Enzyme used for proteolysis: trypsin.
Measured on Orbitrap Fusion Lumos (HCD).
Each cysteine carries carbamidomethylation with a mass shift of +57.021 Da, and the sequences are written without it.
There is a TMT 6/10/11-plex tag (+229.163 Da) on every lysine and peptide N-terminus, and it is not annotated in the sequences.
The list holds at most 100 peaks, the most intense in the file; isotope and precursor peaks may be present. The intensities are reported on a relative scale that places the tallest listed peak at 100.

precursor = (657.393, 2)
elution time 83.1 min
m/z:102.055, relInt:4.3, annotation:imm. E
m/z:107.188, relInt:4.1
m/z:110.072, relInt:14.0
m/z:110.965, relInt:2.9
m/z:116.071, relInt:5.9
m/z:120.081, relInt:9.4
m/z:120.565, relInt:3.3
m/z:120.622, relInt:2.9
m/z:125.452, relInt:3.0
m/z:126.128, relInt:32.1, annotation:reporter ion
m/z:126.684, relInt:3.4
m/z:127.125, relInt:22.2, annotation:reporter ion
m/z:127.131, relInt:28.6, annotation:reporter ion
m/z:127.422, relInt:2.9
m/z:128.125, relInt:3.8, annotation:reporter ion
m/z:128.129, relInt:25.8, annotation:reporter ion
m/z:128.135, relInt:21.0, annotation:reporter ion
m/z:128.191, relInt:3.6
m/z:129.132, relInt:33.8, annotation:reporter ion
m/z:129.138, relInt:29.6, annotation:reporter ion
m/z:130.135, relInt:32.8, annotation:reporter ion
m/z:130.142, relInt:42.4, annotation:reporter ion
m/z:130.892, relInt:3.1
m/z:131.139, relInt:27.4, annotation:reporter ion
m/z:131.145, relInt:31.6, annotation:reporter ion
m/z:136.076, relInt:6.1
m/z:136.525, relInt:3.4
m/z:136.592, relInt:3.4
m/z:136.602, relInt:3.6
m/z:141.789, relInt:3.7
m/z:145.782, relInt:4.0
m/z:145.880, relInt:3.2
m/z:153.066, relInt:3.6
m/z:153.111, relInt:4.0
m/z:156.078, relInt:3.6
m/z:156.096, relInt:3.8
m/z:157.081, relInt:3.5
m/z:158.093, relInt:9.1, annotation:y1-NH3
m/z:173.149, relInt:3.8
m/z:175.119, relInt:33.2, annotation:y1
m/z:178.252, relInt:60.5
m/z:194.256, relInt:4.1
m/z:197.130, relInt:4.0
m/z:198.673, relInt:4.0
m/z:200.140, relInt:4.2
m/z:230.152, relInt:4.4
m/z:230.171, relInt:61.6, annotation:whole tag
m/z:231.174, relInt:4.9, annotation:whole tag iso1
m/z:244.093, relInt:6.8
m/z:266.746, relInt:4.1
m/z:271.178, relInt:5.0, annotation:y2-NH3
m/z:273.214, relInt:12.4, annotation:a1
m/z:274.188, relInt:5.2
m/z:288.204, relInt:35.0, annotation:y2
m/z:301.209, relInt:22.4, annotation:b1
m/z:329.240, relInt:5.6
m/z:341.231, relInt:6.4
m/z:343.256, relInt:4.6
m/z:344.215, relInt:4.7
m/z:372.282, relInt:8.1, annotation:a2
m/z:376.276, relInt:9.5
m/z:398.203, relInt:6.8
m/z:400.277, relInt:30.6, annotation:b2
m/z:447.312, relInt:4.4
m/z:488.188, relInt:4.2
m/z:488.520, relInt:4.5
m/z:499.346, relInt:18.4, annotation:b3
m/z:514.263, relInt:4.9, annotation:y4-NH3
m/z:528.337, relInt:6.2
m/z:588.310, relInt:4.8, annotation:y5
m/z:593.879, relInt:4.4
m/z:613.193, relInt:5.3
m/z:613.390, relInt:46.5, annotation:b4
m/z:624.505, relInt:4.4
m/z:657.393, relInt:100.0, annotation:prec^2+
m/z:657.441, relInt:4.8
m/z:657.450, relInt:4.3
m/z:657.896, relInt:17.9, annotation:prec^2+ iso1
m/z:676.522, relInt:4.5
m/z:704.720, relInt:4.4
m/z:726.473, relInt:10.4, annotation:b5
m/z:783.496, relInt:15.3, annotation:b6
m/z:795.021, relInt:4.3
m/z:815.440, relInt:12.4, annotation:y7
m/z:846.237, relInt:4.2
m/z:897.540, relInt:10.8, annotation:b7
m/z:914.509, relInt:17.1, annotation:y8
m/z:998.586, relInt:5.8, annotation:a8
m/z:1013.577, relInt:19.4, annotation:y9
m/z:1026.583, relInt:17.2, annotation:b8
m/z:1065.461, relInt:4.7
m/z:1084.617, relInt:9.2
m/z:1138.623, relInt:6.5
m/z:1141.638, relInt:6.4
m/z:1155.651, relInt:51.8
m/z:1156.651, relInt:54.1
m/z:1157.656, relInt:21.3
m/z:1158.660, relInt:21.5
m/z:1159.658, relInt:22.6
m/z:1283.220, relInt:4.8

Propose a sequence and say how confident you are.
AVVNLGNELR
Certainty: near certain

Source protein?
Endonuclease MutS2 (mutS2, B8G0M9), residues 228 to 237.

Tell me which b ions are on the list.
b1, b2, b3, b4, b5, b6, b7 and b8.